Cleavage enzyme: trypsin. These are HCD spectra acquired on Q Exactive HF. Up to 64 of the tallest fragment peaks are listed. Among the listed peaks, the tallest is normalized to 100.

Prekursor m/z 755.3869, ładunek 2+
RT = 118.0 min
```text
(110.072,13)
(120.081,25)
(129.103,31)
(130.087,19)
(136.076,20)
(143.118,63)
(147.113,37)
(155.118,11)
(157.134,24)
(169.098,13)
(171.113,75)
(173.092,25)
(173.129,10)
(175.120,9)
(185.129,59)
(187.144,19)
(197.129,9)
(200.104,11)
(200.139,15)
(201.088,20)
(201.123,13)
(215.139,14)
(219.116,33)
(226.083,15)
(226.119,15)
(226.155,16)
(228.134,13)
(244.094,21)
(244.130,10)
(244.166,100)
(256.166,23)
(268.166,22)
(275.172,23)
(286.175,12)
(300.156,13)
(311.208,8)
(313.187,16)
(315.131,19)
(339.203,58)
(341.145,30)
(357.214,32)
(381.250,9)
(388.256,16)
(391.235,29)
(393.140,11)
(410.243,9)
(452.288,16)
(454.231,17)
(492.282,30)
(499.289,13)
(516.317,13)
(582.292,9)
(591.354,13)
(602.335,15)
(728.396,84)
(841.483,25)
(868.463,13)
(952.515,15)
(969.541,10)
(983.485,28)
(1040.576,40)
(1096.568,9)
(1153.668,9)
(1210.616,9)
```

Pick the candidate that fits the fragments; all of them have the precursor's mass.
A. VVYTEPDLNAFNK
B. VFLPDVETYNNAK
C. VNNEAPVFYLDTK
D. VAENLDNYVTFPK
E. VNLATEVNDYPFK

D
Ion matches (b and y): 1 for A, 1 for B, 1 for C, 11 for D and 3 for E.

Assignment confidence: high
Explained peaks:
  120.081 immonium F
  129.103 y1-H2O+
  130.087 y1-NH3+
  136.076 immonium Y
  143.118 a2+
  147.113 y1+
  171.113 b2+
  226.155 y2-H2O+
  244.166 y2+
  300.156 b3+
  315.131 int AEN
  391.235 y3+
  393.140 int DNY
  492.282 y4+
  591.354 y5+
  868.463 y7+
  983.485 y8+
  1096.568 y9+
  1210.616 y10+